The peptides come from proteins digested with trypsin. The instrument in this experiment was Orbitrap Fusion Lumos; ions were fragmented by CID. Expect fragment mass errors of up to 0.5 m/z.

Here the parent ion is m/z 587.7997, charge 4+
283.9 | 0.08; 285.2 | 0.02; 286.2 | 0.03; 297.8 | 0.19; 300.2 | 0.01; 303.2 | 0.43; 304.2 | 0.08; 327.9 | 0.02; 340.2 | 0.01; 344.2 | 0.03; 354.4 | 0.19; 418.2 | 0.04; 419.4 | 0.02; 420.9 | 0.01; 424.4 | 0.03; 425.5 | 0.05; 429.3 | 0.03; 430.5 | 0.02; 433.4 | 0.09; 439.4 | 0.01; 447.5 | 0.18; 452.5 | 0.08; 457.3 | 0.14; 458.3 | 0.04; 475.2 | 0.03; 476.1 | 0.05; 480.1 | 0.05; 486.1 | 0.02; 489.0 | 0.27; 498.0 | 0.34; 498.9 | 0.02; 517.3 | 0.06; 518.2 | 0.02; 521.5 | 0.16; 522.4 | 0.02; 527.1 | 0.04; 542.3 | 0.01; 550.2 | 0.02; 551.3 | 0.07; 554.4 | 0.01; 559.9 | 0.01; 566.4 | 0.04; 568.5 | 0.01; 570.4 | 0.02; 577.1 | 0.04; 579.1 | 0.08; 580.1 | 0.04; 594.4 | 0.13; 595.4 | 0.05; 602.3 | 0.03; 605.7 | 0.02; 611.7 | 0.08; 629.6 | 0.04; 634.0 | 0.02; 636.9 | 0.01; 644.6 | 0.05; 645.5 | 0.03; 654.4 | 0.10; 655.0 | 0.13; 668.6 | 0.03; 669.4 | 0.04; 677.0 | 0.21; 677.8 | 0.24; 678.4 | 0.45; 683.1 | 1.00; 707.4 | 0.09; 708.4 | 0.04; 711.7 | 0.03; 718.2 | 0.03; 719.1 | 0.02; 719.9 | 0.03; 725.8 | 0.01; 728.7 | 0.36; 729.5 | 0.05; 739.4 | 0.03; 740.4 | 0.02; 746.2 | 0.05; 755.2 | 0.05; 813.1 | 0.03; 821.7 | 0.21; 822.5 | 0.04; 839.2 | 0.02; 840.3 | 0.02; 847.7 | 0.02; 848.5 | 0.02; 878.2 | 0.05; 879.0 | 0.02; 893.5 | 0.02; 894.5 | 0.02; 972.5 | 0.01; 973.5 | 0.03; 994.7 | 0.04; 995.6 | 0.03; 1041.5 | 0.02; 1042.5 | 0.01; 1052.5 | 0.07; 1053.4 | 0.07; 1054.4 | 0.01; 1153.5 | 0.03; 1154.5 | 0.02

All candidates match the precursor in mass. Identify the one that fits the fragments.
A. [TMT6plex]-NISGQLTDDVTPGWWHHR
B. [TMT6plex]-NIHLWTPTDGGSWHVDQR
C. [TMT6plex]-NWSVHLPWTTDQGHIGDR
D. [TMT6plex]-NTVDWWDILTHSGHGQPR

[TMT6plex]-NIHLWTPTDGGSWHVDQR, listed as B.

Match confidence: 99%
Fragment annotation:
303.2	y2
418.2	y3
517.3	y4
654.4	y5
1041.5	y9
521.5	y9 2+
677.8	y12 2+
728.7	y13 2+
821.7	y14 2+
344.2	b1
457.3	b2
594.4	b3
297.8	b3 2+
707.4	b4
354.4	b4 2+
447.5	b5 2+
994.7	b6
498.0	b6 2+
683.1	b10 2+
286.2	y2-NH3
822.5	y6-H2O
489.0	b6-H2O 2+
429.3	a2
566.4	a3
419.4	y3 isotope
458.3	b2 isotope
518.2	y4 isotope
595.4	b3 isotope
708.4	b4 isotope
995.6	b6 isotope
1042.5	y9 isotope